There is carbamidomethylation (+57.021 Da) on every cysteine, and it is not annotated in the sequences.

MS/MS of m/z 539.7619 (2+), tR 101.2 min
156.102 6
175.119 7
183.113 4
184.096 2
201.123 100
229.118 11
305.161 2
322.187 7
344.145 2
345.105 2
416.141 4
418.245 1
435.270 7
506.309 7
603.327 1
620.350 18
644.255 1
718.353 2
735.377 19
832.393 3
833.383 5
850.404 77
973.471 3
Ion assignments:
175.119 → y1 +R
322.187 → y2 +F
435.270 → y3 +L
506.309 → y4 +A
620.350 → y5 +N
735.377 → y6 +D
850.404 → y7 +D
229.118 → b2 +DI
344.145 → b3 +D
644.255 → b6 +DNA
305.161 → y2-NH3
418.245 → y3-NH3
603.327 → y5-NH3
718.353 → y6-NH3
832.393 → y7-H2O
833.383 → y7-NH3
201.123 → a2
345.105 → internal DDN
416.141 → internal DDNA
Peptide: DIDDNALFR [99%]
Theoretical neutral mass: 1077.5091 Da
Matched intensity: 95%
Bond coverage: 7 of 8
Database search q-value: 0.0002
Source protein: Succinate--CoA ligase [ADP-forming] subunit beta (sucC, O67546)
Location: 213-221
Organism: Aquifex aeolicus
Termini: one end was not made by the enzyme
Order taken from the database: D1-I2

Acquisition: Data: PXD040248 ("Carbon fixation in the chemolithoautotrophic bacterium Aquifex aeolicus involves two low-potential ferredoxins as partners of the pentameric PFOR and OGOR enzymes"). Sampled organism(s): Aquifex aeolicus. Shotgun proteomic profiling of the chemolithoautotrophic hyperthermophile Aquifex aeolicus grown on hydrogen, thiosulfate and CO2, to check which carbon fixation enzymes (reverse TCA cycle, putative Wood-Ljungdahl-like pathway) are produced. These two runs are duplicate total-protein extracts prepared with the S-Trap method; there is no experimental contrast. Experimental condition: strain: VF5; material: cells; medium: SME mineral medium with thiosulfate under H2/CO2; time: late exponential phase; extract: total protein extract (5% SDS), S-Trap digestion. Digested with trypsin. Instrument = Q Exactive; fragmentation = HCD.